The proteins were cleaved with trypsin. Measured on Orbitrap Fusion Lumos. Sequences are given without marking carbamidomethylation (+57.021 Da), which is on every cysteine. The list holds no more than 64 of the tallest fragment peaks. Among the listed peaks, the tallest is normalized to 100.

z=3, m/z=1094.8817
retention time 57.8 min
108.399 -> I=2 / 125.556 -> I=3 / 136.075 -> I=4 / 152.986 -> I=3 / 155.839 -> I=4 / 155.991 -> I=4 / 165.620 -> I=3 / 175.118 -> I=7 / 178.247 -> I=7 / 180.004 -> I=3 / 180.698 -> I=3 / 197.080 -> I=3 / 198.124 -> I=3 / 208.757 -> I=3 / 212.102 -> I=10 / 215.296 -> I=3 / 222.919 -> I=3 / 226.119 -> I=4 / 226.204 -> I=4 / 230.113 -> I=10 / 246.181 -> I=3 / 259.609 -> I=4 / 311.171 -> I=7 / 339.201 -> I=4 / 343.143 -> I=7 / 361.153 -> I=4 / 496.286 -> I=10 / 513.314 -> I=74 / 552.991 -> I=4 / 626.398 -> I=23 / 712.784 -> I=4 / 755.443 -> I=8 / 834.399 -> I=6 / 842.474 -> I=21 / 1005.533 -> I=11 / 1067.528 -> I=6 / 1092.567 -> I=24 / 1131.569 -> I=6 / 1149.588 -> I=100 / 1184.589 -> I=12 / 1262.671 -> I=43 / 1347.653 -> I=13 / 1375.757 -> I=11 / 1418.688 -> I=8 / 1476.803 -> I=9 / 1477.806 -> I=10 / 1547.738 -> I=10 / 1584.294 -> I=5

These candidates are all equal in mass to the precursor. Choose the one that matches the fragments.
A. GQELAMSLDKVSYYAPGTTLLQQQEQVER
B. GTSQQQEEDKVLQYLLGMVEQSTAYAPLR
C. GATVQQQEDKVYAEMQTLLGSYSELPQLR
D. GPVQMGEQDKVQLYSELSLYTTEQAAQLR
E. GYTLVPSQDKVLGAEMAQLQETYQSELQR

C. Matches (b and y ions) = 1 for A, 2 for B, 17 for C, 1 for D and 1 for E.

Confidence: 0.99
Ion assignments:
- 136.075: Y immonium
- 175.118: y_1+
- 198.124: internal PQ-CO
- 212.102: b_3-H2O+
- 226.119: internal PQ
- 230.113: b_3+
- 311.171: b_4-H2O+
- 339.201: internal LPQ
- 343.143: internal MQT-H2O
- 361.153: internal MQT
- 496.286: y_4-NH3+
- 513.314: y_4+
- 626.398: y_5+
- 755.443: y_6+
- 842.474: y_7+
- 1005.533: y_8+
- 1067.528: b_19++
- 1092.567: y_9+
- 1131.569: y_10-H2O+
- 1149.588: y_10+
- 1184.589: b_11+
- 1262.671: y_11+
- 1347.653: b_12+
- 1375.757: y_12+
- 1418.688: b_13+
- 1476.803: y_13+
- 1477.806: y_13+ M+1
- 1547.738: b_14+